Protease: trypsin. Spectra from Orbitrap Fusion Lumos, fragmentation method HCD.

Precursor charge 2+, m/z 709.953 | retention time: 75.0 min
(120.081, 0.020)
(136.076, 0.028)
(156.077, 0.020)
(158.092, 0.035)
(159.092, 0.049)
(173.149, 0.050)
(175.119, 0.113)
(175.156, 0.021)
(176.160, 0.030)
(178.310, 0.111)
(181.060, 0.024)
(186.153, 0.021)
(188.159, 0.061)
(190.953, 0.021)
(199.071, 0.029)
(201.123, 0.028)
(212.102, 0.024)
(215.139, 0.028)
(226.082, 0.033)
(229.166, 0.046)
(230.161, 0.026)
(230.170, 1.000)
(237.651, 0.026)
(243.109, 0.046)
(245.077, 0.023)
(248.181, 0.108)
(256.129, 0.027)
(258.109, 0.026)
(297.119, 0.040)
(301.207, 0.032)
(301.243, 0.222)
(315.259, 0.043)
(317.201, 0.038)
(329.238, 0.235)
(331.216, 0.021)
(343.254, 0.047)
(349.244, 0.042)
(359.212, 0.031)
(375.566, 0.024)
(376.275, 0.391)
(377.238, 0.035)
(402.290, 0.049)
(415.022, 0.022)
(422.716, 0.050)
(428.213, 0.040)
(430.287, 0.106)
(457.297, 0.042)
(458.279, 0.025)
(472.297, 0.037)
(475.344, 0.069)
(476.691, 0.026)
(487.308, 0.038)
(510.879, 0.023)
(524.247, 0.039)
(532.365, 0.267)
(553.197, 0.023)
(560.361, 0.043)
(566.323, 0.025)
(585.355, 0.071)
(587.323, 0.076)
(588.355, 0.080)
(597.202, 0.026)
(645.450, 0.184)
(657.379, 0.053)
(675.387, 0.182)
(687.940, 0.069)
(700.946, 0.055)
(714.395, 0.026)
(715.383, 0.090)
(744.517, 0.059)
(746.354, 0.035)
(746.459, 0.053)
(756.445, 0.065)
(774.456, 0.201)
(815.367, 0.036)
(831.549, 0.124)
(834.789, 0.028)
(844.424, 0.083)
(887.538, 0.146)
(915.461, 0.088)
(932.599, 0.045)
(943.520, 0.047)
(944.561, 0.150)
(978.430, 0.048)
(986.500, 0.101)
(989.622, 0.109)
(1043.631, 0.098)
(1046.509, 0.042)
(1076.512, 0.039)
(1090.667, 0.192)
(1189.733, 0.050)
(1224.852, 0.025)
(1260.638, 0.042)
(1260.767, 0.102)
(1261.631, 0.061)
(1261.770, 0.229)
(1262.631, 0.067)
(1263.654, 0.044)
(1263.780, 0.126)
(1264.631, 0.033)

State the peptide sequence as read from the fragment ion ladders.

From precursor m/z 709.953 and charge 2+, the neutral mass comes to 1417.891 Da.

Stepping through the y ions from the C-terminus, beginning from water plus a proton (19.018):
y1 376.275: +357.257 = K(+229.16)
y2 475.344: +99.069 = V
y3 532.365: +57.021 = G
y4 645.450: +113.085 = L/I
y5 744.517: +99.067 = V
y6 831.549: +87.032 = S
y7 932.599: +101.050 = T
y8 989.622: +57.023 = G
y9 1090.667: +101.045 = T
From the last y ion up to MH+: 328.23 = V with the terminal +229.16

Series: b; read from: N-terminus; start: a proton (1.007):
b1 329.238: +328.231 = V with the terminal +229.16
b2 430.287: +101.049 = T
b3 487.308: +57.021 = G
b4 588.355: +101.047 = T
b5 675.387: +87.032 = S
b6 774.456: +99.069 = V
b7 887.538: +113.082 = L/I
b8 944.561: +57.023 = G
b9 1043.631: +99.070 = V
Remainder from the last b ion to MH+ minus water: 357.26 = K(+229.16)

Match = (tmt)-VTGTSVLGVK(tmt), mass (calc.) = 1417.891 Da. These steps cannot tell L from I.

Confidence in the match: 99%
Ion assignments:
ion	m/z
tag ion	230.170
a1	301.243
b1	329.238
y1	376.275
a2	402.290
b2	430.287
y2	475.344
b3	487.308
y3	532.365
a4	560.361
b4	588.355
y4	645.450
b5-H2O	657.379
b5	675.387
precursor-H2O++	700.946
y5	744.517
a6	746.459
b6-H2O	756.445
b6	774.456
y6	831.549
b7	887.538
y7	932.599
b8	944.561
y8	989.622
b9	1043.631
y9	1090.667